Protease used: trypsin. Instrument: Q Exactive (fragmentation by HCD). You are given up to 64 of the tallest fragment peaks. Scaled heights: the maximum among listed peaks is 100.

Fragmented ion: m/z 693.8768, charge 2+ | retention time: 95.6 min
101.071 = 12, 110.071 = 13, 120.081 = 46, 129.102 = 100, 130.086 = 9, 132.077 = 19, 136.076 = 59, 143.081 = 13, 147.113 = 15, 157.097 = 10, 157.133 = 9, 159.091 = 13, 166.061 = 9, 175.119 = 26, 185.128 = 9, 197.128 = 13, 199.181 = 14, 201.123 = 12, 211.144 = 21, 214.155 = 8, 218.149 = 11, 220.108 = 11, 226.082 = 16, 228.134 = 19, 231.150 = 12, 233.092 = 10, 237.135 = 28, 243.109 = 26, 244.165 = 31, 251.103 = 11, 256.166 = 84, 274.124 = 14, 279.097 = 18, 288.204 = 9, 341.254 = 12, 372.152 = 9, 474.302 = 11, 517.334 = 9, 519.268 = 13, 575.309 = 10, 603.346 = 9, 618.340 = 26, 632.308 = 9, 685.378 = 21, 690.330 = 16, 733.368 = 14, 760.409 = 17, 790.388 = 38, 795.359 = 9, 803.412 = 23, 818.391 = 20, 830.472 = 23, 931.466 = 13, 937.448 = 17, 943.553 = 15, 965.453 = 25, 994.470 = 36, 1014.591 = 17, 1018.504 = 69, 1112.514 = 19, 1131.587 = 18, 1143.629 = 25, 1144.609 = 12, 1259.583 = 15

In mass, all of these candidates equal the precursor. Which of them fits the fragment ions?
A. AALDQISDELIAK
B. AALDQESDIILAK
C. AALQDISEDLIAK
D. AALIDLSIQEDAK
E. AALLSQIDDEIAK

Select E (AALLSQIDDEIAK). Matched b and y ions stand at 5 for A, 5 for B, 5 for C, 7 for D and 9 for E.

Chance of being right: 0.99
Ion assignments:
mz,ion
101.071,immonium Q
129.102,y1-H2O
130.086,y1-NH3
143.081,b2
147.113,y1
201.123,y2-NH3
218.149,y2
256.166,b3
690.330,y6
803.412,y7
931.466,y8
1018.504,y9
1131.587,y10